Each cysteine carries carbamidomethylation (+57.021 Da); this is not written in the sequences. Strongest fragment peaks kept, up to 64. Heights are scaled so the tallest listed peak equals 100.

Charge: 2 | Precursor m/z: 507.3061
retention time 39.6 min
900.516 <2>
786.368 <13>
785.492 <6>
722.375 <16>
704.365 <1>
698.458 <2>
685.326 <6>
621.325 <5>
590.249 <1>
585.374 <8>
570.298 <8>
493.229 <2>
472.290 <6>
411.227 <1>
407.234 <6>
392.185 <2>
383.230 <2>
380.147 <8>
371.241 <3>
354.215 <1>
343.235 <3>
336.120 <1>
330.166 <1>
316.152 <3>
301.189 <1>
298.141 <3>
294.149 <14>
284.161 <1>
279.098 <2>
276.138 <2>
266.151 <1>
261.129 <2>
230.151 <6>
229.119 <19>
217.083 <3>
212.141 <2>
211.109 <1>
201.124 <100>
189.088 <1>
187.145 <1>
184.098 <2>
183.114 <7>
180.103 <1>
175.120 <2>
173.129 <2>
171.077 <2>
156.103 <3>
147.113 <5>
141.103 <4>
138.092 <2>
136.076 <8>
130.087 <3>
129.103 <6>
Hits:
#1 LDSLLTPVR | 99%
Modified residues: none
Theoretical neutral mass: 1012.5917 Da
Cleavages seen: 7 of 8
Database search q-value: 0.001
From protein: Interferon regulatory factor 1 (IRF1, P10914)
Residues: 306-314
Organism: Homo sapiens
Observed mass: 1012.598 Da
Specificity: one end was not made by the enzyme
Peaks accounted for: 175.120 is y1+ +R; 371.241 is y3+ +PV; 472.290 is y4+ +T; 585.374 is y5+ +L; 698.458 is y6+ +L; 785.492 is y7+ +S; 900.516 is y8+ +D; 229.119 is b2+ +LD; 316.152 is b3+ +S; 354.215 is y3-NH3+; 211.109 is b2-H2O+; 298.141 is b3-H2O+; 411.227 is b4-H2O+; 201.124 is a2+

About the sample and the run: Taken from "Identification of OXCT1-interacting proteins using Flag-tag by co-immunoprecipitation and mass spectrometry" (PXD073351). The sample was prepared from Homo sapiens. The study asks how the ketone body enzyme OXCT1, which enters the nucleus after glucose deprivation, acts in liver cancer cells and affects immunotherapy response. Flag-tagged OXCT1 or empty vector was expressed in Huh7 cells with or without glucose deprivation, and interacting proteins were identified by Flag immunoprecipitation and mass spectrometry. Enzyme: trypsin. The measurements used Q Exactive HF-X as the mass spectrometer and HCD for fragmentation.